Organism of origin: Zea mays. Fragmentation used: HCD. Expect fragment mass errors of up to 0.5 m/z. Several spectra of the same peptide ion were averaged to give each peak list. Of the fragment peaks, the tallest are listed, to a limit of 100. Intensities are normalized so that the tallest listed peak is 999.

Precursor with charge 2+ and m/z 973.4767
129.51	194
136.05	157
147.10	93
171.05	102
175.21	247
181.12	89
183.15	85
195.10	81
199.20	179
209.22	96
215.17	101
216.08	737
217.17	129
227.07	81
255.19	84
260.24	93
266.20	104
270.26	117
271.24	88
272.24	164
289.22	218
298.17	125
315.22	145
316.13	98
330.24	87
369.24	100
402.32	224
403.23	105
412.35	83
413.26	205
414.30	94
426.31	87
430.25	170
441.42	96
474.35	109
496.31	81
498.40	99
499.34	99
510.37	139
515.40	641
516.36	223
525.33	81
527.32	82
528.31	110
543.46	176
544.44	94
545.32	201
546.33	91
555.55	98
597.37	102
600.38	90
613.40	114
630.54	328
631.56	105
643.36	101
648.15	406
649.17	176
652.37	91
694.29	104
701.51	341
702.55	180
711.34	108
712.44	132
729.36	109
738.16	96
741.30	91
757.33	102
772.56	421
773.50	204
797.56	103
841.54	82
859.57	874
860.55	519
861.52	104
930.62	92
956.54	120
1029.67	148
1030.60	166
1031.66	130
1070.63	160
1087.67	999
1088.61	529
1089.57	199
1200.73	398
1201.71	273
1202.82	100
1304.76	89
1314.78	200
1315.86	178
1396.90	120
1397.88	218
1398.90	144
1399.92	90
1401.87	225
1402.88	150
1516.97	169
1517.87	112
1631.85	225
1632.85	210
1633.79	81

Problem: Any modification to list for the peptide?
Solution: No modifications to list.

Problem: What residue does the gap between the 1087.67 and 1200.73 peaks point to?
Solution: The match is leucine or isoleucine (L/I): gap 113.06, residue mass 113.08.

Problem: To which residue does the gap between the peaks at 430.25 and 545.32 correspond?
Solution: The interval measures 115.07 and matches aspartate (D), residue mass 115.03.

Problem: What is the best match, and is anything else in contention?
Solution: TNVDDSNLDLSAADLINR
How sure: confident, 99%

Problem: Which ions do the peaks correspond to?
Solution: 175.21 (y1), 199.20 (b2-NH3), 216.08 (b2), 272.24 (y2-NH3), 289.22 (y2), 298.17 (b3-NH3), 315.22 (b3), 402.32 (y3), 412.35 (b4-H2O), 413.26 (b4-NH3), 430.25 (b4), 498.40 (y4-NH3), 515.40 (y4), 516.36 (y4 isotope), 527.32 (b5-H2O), 528.31 (b5-NH3), 545.32 (b5), 546.33 (b5 isotope), 613.40 (y5-NH3), 630.54 (y5), 631.56 (y5 isotope), 701.51 (y6), 702.55 (y6 isotope), 729.36 (b7-NH3), 772.56 (y7), 773.50 (y7 isotope), 841.54 (y8-H2O or b8-H2O), 859.57 (y8), 860.55 (y8 isotope), 956.54 (b9-H2O), 1070.63 (y10-NH3 or b10-NH3), 1087.67 (y10), 1088.61 (y10 isotope), 1200.73 (y11), 1201.71 (y11 isotope), 1314.78 (y12), 1315.86 (y12 isotope), 1401.87 (y13), 1402.88 (y13 isotope), 1516.97 (y14), 1517.87 (y14 isotope), 1631.85 (y15), 1632.85 (y15 isotope)